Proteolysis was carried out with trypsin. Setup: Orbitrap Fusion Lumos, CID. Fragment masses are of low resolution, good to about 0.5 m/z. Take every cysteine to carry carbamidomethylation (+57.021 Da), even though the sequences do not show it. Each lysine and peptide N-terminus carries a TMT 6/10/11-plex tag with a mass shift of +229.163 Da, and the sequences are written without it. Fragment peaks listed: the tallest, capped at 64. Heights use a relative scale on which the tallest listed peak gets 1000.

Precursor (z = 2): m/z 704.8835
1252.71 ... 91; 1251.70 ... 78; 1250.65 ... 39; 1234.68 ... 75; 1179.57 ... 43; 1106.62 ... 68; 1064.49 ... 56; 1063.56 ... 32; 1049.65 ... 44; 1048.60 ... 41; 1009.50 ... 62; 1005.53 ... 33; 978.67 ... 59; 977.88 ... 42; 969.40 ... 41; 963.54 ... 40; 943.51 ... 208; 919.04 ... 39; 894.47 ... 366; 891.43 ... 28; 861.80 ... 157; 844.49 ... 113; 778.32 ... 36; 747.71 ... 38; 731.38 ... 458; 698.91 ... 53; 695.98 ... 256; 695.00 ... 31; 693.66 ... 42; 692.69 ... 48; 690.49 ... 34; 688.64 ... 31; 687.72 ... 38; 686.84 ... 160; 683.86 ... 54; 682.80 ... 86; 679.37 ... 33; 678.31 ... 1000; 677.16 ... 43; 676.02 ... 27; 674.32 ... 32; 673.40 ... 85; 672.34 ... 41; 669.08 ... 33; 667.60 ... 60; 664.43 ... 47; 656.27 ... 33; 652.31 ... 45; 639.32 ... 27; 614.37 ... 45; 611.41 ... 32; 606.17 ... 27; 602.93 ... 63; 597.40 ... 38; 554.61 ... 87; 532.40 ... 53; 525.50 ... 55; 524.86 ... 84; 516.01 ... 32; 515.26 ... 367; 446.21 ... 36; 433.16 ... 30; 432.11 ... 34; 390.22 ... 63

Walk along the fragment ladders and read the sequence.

For precursor m/z 704.8835 and charge 2+: neutral mass 1407.752 Da.

y-ion ladder, read starting at the C-terminus, from H2O plus a proton (19.018):
y? 678.31: +659.29 = a gap, not read here
y? 894.47: +216.16 = possibly D + T, or E + S (order not shown)
y? 1009.50: +115.03 = D
Remaining mass between the last y ion and MH+: 399.26 = possibly A + V, or G + L/I, after taking off the terminal +229.16 (order not shown)

b series, read from the N-terminus, starting from a proton (1.007):
b? 515.26: +514.25 = possibly E + R, or V + W, after taking off the terminal +229.16 (order not shown)
b? 731.38: +216.12 = possibly D + T, or E + S (order not shown)
b? 844.49: +113.11 = L/I
b? 943.51: +99.02 = V
b? 1106.62: +163.11 = Y
b? 1234.68: +128.06 = Q
From: last b ion; to: whole peptide (MH+ - H2O); difference: 156.07 = R

Combined: (399.26 Da)D(216.12 Da)LVYQR. These steps give only the mass of each gap. Mass does not tell L from I, so L stands for either.

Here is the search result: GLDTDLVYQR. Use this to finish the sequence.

- [+229.1629]-GL: calculated 399.268, observed 399.26
- TD: calculated 216.075, observed 216.12
The peptide's calculated mass is 1407.756 Da.

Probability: 0.99
Matched peaks:
- 678.31: y5
- 894.47: y7
- 1009.50: y8
- 515.26: b3
- 731.38: b5
- 844.49: b6
- 943.51: b7
- 1106.62: b8
- 1234.68: b9
- 695.98: parent-H2O²⁺
- 679.37: y5 isotope